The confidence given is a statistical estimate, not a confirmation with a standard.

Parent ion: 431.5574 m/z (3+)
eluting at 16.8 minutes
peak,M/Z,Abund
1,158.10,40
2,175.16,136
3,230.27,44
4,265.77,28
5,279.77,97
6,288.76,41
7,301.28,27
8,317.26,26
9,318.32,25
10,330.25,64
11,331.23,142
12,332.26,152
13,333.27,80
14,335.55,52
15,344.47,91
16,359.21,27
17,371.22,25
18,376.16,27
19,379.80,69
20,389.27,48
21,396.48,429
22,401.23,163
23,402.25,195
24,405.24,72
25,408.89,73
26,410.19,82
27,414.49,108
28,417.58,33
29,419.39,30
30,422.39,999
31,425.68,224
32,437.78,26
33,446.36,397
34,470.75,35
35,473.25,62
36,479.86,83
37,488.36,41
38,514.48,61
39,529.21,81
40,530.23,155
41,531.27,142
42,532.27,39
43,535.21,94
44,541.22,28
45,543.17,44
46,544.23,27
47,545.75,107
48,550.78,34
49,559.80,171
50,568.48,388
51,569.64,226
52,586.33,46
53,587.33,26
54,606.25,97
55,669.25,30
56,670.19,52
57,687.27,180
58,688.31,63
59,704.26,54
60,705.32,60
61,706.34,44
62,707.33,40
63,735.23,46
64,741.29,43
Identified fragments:
m/z 422.39: y3
m/z 446.36: y7^2
m/z 425.68: precursor-H2O^3
m/z 402.25: b2
m/z 687.27: b4
m/z 559.80: b8^2
m/z 530.23: a3
m/z 175.16: y1
m/z 279.77: b3^2
m/z 606.25: y5
m/z 535.21: y4
m/z 344.47: b4^2
m/z 479.86: b7^2
m/z 688.31: b4 isotope
m/z 735.23: y6
Rank 1: [+229.1629]-GDREALSC[+57.0215]R
Conf.: confident
Mods: a TMT 6/10/11-plex tag on the N-terminus and carbamidomethylation on C8
Elemental formula: C48[13C]4H90N17[15N]O18S
Monoisotopic mass: 1291.6506 Da
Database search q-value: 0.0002
Protein match: Vacuolar protein sorting-associated protein 11 homolog (Vps11, Q91W86)
Residues the ladder does not order: G1-D2

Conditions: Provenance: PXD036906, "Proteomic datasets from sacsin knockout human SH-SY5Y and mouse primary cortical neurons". Taxon: Mus musculus. Protein cleavage by trypsin. Fragmentation by CID. MS2 resolution: low (0.5 m/z tolerance).